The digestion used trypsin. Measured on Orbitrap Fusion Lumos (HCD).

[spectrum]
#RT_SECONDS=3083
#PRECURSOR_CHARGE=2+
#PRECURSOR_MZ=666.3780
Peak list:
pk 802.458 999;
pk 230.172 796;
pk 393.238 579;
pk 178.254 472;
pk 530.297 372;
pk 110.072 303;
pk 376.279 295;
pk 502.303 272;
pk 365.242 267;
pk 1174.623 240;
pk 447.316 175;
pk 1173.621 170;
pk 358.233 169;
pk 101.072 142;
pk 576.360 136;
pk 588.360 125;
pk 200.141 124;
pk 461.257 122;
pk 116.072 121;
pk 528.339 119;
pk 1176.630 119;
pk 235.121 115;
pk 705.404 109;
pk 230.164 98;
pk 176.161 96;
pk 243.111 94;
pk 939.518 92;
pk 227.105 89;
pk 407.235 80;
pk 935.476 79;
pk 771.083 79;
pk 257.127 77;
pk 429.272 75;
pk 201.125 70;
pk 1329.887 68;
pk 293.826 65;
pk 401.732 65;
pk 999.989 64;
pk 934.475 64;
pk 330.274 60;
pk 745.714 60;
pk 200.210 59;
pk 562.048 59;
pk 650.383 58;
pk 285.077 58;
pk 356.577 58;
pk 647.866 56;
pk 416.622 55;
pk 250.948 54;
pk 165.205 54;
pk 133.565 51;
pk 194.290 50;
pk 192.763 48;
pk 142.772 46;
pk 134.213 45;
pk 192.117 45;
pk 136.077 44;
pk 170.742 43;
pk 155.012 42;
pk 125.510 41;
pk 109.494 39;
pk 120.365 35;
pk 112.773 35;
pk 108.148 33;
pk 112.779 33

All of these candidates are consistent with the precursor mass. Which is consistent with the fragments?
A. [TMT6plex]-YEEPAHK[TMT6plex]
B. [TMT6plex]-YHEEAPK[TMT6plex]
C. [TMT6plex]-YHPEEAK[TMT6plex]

C. Matching the b and y ions to the spectrum gives 3 for A, 6 for B and 9 for C.

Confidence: high
Ions assigned:
376.28: y1
447.32: y2
576.36: y3
705.40: y4
802.46: y5
401.73: y5²⁺
939.52: y6
393.24: b1
530.30: b2
461.26: y6-H2O²⁺
365.24: a1
502.30: a2
227.11: internal PE
235.12: internal HP
110.07: imm H
136.08: imm Y
230.17: tag ion